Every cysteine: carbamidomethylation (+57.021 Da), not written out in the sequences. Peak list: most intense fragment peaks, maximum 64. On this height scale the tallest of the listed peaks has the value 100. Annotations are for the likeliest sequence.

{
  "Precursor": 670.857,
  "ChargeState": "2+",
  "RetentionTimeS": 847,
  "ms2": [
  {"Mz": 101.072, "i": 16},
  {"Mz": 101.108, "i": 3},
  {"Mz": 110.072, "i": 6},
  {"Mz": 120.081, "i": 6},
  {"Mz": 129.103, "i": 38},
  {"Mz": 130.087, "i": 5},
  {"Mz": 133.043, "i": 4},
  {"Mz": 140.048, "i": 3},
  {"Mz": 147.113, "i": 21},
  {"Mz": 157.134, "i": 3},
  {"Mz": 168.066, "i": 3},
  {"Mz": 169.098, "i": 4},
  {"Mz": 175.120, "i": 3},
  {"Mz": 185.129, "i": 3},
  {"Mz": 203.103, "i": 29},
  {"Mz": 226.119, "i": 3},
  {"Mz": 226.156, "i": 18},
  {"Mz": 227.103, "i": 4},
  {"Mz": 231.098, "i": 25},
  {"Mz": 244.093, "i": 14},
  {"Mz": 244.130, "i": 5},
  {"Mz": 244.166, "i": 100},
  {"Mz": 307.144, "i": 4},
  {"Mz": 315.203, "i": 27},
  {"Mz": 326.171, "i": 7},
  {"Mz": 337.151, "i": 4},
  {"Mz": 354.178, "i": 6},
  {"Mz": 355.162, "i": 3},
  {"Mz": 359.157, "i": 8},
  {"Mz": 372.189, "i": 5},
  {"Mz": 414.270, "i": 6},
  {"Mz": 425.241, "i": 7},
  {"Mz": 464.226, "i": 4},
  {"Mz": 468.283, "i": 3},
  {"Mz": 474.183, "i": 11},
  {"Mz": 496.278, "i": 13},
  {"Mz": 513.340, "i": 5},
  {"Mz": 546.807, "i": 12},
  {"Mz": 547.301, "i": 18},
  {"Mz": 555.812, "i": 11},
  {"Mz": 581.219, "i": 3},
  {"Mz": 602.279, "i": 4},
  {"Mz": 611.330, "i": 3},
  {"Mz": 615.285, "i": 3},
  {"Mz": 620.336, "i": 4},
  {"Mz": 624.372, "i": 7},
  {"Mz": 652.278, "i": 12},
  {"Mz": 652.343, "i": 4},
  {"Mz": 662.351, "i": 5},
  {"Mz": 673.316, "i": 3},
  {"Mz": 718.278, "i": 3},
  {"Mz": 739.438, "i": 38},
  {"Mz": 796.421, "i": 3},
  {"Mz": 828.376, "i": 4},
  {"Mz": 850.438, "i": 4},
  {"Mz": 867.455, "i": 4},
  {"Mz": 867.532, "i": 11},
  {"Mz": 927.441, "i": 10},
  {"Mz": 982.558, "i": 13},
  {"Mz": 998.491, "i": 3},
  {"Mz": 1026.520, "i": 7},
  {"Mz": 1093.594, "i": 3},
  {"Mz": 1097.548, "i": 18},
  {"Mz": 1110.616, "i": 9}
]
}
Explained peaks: 147.11 -> y1 +K; 244.17 -> y2 +P; 315.20 -> y3 +A; 414.27 -> y4 +V; 513.34 -> y5 +V; 739.44 -> y7 +PE; 867.53 -> y8 +K; 982.56 -> y9 +D; 1110.62 -> y10 +Q; 555.81 -> y10 2+; 620.34 -> y11 2+ +E; 231.10 -> b2 +TE; 359.16 -> b3 +Q; 474.18 -> b4 +D; 602.28 -> b5 +K; 828.38 -> b7 +PE; 927.44 -> b8 +V; 464.23 -> b8 2+; 1026.52 -> b9 +V; 1097.55 -> b10 +A; 129.10 -> y1-H2O; 130.09 -> y1-NH3; 226.16 -> y2-H2O; 624.37 -> y6-H2O; 1093.59 -> y10-NH3; 546.81 -> y10-H2O 2+; 547.30 -> y10-NH3 2+; 611.33 -> y11-H2O 2+; 203.10 -> a2; 662.35 -> precursor-NH3 2+; 169.10 -> int AP; 227.10 -> int PE; 244.09 -> int QD; 244.13 -> int DK; 326.17 -> int PEV; 372.19 -> int QDK; 425.24 -> int PEVV; 496.28 -> int PEVVA; 101.07 -> Imm-Q; 101.11 -> Imm-K
Peptide call: TEQDKPEVVAPK
P(correct): 0.99
Close rivals: n/a
Modified residues: none
Monoisotopic mass: 1339.6983 Da
Share of listed intensity explained: 85%
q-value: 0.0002
Protein match: Uncharacterized protein LOC116301037 (LOC116301037, A0A6P8IGJ0)
Residues: 579-590
Precursor neutral mass: 1339.699 Da

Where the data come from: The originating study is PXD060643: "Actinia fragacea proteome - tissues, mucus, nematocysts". In terms of species, the sample is from Actinia fragacea. Sample details: extract: SDT buffer protein extract, trypsin digest. Protein digestion was performed with trypsin. Instrument = Q Exactive HF; fragmentation = HCD.